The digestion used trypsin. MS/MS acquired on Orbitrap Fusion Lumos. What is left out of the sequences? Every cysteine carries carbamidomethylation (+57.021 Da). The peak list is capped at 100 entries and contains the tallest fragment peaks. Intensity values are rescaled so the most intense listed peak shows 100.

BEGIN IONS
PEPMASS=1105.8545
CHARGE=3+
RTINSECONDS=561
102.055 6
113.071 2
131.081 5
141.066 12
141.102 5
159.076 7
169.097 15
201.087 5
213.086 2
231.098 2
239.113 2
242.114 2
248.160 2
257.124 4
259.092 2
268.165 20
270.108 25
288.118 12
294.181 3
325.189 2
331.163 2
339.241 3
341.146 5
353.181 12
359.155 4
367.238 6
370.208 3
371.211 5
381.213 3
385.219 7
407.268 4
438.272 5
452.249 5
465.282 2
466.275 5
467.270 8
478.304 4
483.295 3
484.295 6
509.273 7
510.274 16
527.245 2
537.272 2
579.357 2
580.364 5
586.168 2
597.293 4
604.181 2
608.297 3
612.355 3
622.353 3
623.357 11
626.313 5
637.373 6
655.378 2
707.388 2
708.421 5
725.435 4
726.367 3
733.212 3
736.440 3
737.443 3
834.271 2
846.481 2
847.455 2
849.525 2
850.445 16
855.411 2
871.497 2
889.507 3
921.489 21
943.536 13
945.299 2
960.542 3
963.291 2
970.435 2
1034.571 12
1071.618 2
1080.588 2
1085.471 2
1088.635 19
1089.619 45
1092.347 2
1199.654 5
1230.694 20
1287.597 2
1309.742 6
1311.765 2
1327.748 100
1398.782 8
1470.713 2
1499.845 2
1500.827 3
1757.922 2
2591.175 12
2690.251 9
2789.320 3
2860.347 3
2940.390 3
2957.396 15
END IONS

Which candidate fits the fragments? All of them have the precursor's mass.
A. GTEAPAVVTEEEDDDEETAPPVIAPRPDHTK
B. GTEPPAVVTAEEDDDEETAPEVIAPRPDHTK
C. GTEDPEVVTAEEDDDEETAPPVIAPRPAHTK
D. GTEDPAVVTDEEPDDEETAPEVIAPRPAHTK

Answer: A
Matched fragment ions of the b and y series: 20 for A, 8 for B, 5 for C and 5 for D.

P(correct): 99%
Explained peaks: {"1327.748": "y12", "270.108": "b3-H2O", "921.489": "y8", "1230.694": "y11", "268.165": "internal-PAV", "850.445": "y7", "2957.396": "y27", "169.097": "internal-AP", "141.066": "b2-H2O", "2591.175": "y23", "288.118": "b3", "1034.571": "y9", "2690.251": "y24", "1398.782": "y13", "509.273": "y9-NH3^2", "159.076": "b2", "385.219": "y3", "1309.742": "y12-H2O", "102.055": "Imm-E", "341.146": "b4-H2O", "201.087": "internal-EA", "131.081": "a2", "141.102": "internal-AP-CO", "626.313": "b7", "359.155": "b4", "597.293": "y5", "407.268": "internal-PPVI", "478.304": "internal-PPVIA", "294.181": "internal-PPV", "2940.390": "y27-NH3", "2789.320": "y25", "2860.347": "y26", "608.297": "b7-H2O", "231.098": "internal-TE", "655.378": "y12-H2O^2", "239.113": "internal-HT", "213.086": "internal-PD", "248.160": "y2", "527.245": "b6", "1757.922": "y16", "331.163": "a4", "242.114": "y4-NH3^2", "259.092": "internal-EE"}